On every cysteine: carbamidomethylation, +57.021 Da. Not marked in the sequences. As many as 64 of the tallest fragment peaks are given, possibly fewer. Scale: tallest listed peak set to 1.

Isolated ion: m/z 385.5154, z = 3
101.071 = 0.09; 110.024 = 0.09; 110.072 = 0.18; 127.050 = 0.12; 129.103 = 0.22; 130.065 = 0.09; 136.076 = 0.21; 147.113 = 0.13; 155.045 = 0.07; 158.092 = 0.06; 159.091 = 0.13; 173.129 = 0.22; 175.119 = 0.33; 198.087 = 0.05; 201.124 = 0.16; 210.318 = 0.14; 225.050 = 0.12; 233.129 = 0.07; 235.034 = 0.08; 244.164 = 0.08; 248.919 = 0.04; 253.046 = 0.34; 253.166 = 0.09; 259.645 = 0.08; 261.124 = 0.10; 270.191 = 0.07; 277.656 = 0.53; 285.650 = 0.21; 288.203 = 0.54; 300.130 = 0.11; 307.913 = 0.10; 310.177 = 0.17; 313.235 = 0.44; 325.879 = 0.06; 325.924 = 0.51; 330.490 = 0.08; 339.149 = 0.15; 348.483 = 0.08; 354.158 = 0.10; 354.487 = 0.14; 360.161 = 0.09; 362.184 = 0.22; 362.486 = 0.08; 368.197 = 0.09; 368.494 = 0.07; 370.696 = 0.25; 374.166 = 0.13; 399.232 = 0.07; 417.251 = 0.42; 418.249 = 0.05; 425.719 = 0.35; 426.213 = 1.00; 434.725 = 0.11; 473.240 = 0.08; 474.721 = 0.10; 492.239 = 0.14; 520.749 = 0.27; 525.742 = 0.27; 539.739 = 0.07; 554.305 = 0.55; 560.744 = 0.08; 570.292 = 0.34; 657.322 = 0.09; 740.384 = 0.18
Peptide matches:
1) NGDQWHEIR [almost certain, 99%]
Mods: none; Cleavages seen: 7 of 8; Protein: Wee1-like protein kinase (WEE1, P30291); Residues: 519-527; Organism: Homo sapiens; Order taken from the database: H6-E7
Fragment matches:
101.071 = 0.09 immonium Q; 110.024 = 0.09 n/a; 110.072 = 0.18 immonium H; 127.050 = 0.12 n/a; 129.103 = 0.22 n/a; 130.065 = 0.09 n/a; 136.076 = 0.21 n/a; 147.113 = 0.13 n/a; 155.045 = 0.07 b2-17; 158.092 = 0.06 y1-17; 159.091 = 0.13 immonium W; 173.129 = 0.22 n/a; 175.119 = 0.33 y1; 198.087 = 0.05 n/a; 201.124 = 0.16 n/a; 210.318 = 0.14 n/a; 225.050 = 0.12 n/a; 233.129 = 0.07 n/a; 235.034 = 0.08 n/a; 244.164 = 0.08 n/a; 248.919 = 0.04 n/a; 253.046 = 0.34 n/a; 253.166 = 0.09 n/a; 259.645 = 0.08 n/a; 261.124 = 0.10 n/a; 270.191 = 0.07 y2-18; 277.656 = 0.53 y4^2+; 285.650 = 0.21 n/a; 288.203 = 0.54 y2; 300.130 = 0.11 n/a; 307.913 = 0.10 n/a; 310.177 = 0.17 n/a; 313.235 = 0.44 n/a; 325.879 = 0.06 n/a; 325.924 = 0.51 n/a; 330.490 = 0.08 n/a; 339.149 = 0.15 n/a; 348.483 = 0.08 n/a; 354.158 = 0.10 n/a; 354.487 = 0.14 n/a; 360.161 = 0.09 n/a; 362.184 = 0.22 y5-17^2+; 362.486 = 0.08 n/a; 368.197 = 0.09 n/a; 368.494 = 0.07 n/a; 370.696 = 0.25 y5^2+; 374.166 = 0.13 n/a; 399.232 = 0.07 y3-18; 417.251 = 0.42 n/a; 418.249 = 0.05 n/a; 425.719 = 0.35 y6-18^2+; 426.213 = 1.00 y6-17^2+; 434.725 = 0.11 y6^2+; 473.240 = 0.08 n/a; 474.721 = 0.10 n/a; 492.239 = 0.14 y7^2+; 520.749 = 0.27 y8^2+; 525.742 = 0.27 n/a; 539.739 = 0.07 n/a; 554.305 = 0.55 y4; 560.744 = 0.08 n/a; 570.292 = 0.34 n/a; 657.322 = 0.09 n/a; 740.384 = 0.18 y5

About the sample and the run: Biological source: Homo sapiens. Recorded for this sample: material: cultured breast cancer cells. Proteolysis was carried out with trypsin. Fragmentation technique: HCD.